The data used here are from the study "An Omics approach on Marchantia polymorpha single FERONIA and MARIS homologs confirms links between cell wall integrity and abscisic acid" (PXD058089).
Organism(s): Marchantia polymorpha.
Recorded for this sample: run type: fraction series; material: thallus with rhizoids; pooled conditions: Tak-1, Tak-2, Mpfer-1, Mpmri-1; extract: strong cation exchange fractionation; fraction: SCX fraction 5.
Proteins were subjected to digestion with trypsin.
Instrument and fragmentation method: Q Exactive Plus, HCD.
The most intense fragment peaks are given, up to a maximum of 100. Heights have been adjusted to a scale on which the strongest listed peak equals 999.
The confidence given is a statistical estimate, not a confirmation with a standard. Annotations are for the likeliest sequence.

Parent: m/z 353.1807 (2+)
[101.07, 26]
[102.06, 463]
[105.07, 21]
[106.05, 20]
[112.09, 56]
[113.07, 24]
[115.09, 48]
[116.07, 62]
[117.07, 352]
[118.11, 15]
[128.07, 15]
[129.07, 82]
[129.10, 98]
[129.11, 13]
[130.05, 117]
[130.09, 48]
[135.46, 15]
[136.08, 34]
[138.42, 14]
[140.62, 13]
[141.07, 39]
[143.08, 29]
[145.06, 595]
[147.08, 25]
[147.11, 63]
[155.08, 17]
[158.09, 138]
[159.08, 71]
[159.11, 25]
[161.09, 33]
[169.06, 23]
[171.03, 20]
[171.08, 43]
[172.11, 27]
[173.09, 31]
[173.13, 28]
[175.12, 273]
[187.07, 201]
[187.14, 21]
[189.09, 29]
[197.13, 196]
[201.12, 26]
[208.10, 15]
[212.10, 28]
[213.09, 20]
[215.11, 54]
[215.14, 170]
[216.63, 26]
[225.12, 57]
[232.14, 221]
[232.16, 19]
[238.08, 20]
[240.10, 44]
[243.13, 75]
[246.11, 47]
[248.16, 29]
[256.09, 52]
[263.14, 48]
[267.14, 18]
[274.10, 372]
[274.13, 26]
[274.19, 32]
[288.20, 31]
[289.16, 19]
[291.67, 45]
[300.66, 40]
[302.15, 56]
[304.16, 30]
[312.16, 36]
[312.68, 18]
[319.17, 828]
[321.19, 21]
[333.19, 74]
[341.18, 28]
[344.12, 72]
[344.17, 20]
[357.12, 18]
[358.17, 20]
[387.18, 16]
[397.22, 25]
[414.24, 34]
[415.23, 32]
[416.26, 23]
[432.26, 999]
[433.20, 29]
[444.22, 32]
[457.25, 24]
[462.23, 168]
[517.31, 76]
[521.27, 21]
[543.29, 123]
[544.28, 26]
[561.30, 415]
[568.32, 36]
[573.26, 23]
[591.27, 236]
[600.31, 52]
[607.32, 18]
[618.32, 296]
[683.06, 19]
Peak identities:
- 175.12: y1 +R
- 232.14: y2 +G
- 319.17: y3 +S
- 432.26: y4 +L
- 216.63: y4++
- 561.30: y5 +E
- 618.32: y6 +G
- 145.06: b2 +SG
- 274.10: b3 +E
- 387.18: b4 +L
- 158.09: y1-NH3
- 215.11: y2-NH3
- 302.15: y3-NH3
- 414.24: y4-H2O
- 415.23: y4-NH3
- 543.29: y5-H2O
- 600.31: y6-H2O
- 300.66: y6-H2O++
- 256.09: b3-H2O
- 117.07: a2
- 246.11: a3
- 344.17: parent-H2O++
- 159.08: GE-CO internal
- 169.06: GE-H2O internal
- 173.13: LS-CO internal
- 187.07: GE internal
- 201.12: LS internal
- 215.14: EL-CO internal
- 225.12: EL-H2O internal
- 243.13: EL internal
- 102.06: E immonium
- 112.09: R-NH3 immonium
Candidates, best first:
  SGELSGR (prob. 0.99)
Monoisotopic mass: 704.3453 Da | Precursor error: +2.2 ppm | Matched intensity: 69% | Bonds covered: 6 of 6 | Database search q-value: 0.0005 | From protein: Nucleoporin NSP1-like C-terminal domain-containing protein (AXG93_1052s1190, A0A176VWN8) | Position in protein: 728-734 | Protein's organism: Marchantia polymorpha | Measured neutral mass: 704.347 Da | Residues whose order the peaks leave open: none